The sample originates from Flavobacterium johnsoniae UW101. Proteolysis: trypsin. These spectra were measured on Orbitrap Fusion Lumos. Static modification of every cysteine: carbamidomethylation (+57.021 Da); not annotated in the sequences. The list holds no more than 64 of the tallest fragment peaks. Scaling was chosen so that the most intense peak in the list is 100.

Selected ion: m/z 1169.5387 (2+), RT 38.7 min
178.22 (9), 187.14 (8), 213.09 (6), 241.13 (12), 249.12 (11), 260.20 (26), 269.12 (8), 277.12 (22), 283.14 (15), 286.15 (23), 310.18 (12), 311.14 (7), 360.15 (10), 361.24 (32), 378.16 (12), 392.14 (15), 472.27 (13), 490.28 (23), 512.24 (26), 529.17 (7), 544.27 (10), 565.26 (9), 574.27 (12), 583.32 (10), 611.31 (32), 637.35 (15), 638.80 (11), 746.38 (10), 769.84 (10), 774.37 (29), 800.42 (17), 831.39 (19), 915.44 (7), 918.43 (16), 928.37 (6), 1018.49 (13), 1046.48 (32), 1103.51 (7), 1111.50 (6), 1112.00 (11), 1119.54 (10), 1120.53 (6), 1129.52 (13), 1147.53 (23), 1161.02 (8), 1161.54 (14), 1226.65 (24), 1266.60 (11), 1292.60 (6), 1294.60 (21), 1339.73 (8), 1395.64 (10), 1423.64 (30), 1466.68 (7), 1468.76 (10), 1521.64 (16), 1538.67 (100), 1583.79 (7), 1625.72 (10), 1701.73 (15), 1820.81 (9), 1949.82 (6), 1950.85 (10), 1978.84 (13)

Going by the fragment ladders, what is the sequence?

Charge 2+ and m/z 1169.5387 put the neutral mass of the precursor at 2337.063 Da.

y series, read from the C-terminus, beginning at water plus a proton (19.018):
y2 260.20: +241.18 = maybe K + L/I; order not shown
y3 361.24: +101.04 = T
y4 490.28: +129.04 = E
y5 637.35: +147.07 = F
y6 800.42: +163.07 = Y
y7 915.44: +115.02 = D
y 1292.60: +377.16 = residues not identified by this step
MH+ minus the last y ion: 1045.47 = residues not identified by this step

b ladder from the N-terminus, baseline proton = 1.007:
b2 286.15: +285.14 = maybe E + R, or V + W; order not shown
b4 512.24: +226.09 = maybe E + P; order not shown
b5 611.31: +99.07 = V
b6 774.37: +163.06 = Y
b7 831.39: +57.02 = G
b8 918.43: +87.04 = S
b9 1046.48: +128.05 = Q
b10 1147.53: +101.05 = T
b11 1294.60: +147.07 = F
b12 1423.64: +129.04 = E
b13 1538.67: +115.03 = D
b14 1701.73: +163.06 = Y

The steps fix <gap 285.14><gap 226.09>VYGSQTFEDYFET<gap 241.18>, where a mass stands for residues that they leave open.

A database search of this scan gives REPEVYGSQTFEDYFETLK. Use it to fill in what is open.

285.14: RE, 285.144 by calculation
226.09: PE, 226.095 by calculation
241.18: LK, 241.179 by calculation
Total: 2337.080 Da calculated, 2337.063 Da from the precursor.

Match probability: 0.99
Identified fragments:
m/z 260.20: y(2)
m/z 361.24: y(3)
m/z 490.28: y(4)
m/z 637.35: y(5)
m/z 800.42: y(6)
m/z 915.44: y(7)
m/z 1292.60: y(10)
m/z 286.15: b(2)
m/z 512.24: b(4)
m/z 611.31: b(5)
m/z 774.37: b(6)
m/z 831.39: b(7)
m/z 918.43: b(8)
m/z 1046.48: b(9)
m/z 1147.53: b(10)
m/z 574.27: b(10) 2+
m/z 1294.60: b(11)
m/z 1423.64: b(12)
m/z 1538.67: b(13)
m/z 769.84: b(13) 2+
m/z 1701.73: b(14)
m/z 472.27: y(4)-H2O
m/z 269.12: b(2)-NH3
m/z 1129.52: b(10)-H2O
m/z 565.26: b(10)-H2O 2+
m/z 638.80: b(11)-H2O 2+
m/z 1521.64: b(13)-NH3
m/z 583.32: a(5)
m/z 746.38: a(6)
m/z 1018.49: a(9)
m/z 1119.54: a(10)
m/z 1266.60: a(11)
m/z 1395.64: a(12)
m/z 1161.02: prec-NH3 2+
m/z 249.12: int(TF)
m/z 277.12: int(FE)
m/z 283.14: int(YF-CO)
m/z 311.14: int(YF)
m/z 360.15: int(TFE-H2O)
m/z 378.16: int(TFE)
m/z 392.14: int(FED)